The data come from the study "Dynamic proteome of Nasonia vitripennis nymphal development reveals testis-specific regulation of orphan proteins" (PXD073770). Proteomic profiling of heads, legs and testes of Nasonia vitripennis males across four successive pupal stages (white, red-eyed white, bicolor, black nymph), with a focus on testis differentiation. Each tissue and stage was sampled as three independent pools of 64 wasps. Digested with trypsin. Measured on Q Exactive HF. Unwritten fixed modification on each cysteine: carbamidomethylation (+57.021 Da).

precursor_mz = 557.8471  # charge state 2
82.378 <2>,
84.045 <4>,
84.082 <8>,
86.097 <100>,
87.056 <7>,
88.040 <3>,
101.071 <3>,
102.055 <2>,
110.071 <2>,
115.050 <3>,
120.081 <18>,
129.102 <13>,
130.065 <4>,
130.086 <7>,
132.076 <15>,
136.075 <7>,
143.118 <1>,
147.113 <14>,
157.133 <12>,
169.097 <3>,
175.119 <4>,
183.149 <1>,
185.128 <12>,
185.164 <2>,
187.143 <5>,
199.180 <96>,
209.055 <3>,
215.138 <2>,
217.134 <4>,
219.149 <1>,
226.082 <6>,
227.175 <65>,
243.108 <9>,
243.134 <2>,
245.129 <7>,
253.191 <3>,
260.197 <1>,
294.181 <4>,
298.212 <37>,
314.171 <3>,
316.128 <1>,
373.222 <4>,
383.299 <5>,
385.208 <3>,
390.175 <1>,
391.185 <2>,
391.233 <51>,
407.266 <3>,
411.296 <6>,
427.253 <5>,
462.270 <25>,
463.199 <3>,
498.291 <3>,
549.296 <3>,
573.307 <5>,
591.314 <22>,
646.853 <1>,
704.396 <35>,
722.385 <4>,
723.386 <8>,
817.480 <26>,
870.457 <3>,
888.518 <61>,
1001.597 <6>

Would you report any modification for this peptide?
No.

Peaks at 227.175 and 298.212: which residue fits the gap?
Difference 71.037, in line with alanine (A) (residue mass 71.037).

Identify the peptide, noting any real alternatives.
LLALIEAPFK (confidence 99%)

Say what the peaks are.
* 147.113 = y1 +K
* 294.181 = y2 +F
* 391.233 = y3 +P
* 462.270 = y4 +A
* 591.314 = y5 +E
* 704.396 = y6 +I
* 817.480 = y7 +L
* 888.518 = y8 +A
* 1001.597 = y9 +L
* 227.175 = b2 +LL
* 298.212 = b3 +A
* 411.296 = b4 +L
* 129.102 = y1-H2O
* 130.086 = y1-NH3
* 373.222 = y3-H2O
* 573.307 = y5-H2O
* 199.180 = a2
* 383.299 = a4
* 157.133 = LA-CO internal
* 169.097 = AP internal
* 185.128 = LA internal
* 215.138 = IE-CO internal
* 217.134 = PF-CO internal
* 243.134 = IE internal
* 245.129 = PF internal
* 314.171 = IEA internal
* 427.253 = ALIE internal
* 84.045 = imm. E-H2O
* 84.082 = imm. K-NH3
* 86.097 = imm. L/I
* 102.055 = imm. E
* 120.081 = imm. F

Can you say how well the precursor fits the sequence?
m/z calculated: 557.8472. Resulting error: -0.1 ppm.

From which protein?
Strictosidine synthase conserved region domain-containing protein (100118395, A0A7M7G615), residues 311 to 320.

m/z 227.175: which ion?
At m/z 227.175 the ion is b2, which denotes the first 2 residues (LL), charge 1+.

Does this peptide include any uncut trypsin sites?
Missed cleavages: none.